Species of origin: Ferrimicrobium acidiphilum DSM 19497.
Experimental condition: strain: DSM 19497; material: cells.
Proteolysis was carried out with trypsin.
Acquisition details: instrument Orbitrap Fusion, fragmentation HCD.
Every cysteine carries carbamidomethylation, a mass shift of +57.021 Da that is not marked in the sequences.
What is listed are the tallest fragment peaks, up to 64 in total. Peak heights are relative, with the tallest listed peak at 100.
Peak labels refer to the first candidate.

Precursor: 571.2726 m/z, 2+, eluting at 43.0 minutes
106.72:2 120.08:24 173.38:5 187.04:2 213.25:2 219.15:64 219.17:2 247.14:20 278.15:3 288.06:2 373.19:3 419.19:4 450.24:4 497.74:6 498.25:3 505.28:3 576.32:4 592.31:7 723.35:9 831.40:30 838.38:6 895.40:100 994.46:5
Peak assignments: y2 +MK at 278.15; y5 +AGV at 505.28; y6 +A at 576.32; y7 +M(ox) at 723.35; y8 +D at 838.38; y9 +G at 895.40; y10 +V at 994.46; y10++ at 497.74; b2 +FV at 247.14; b4 +GD at 419.19; y9-CH4SO at 831.40; a2 at 219.15; imm(F) at 120.08
Top hit: FVGDM(ox)AAGVMK (prob. 80%) or FVGDMAAGVM(ox)K (prob. 20%)
The doubt is over which residue is modified.
Protein: Uncharacterized protein (FEAC_02510, A0A0D8FY44) | Residues: 57-67 | Organism: Ferrimicrobium acidiphilum | Observed mass: 1140.531 Da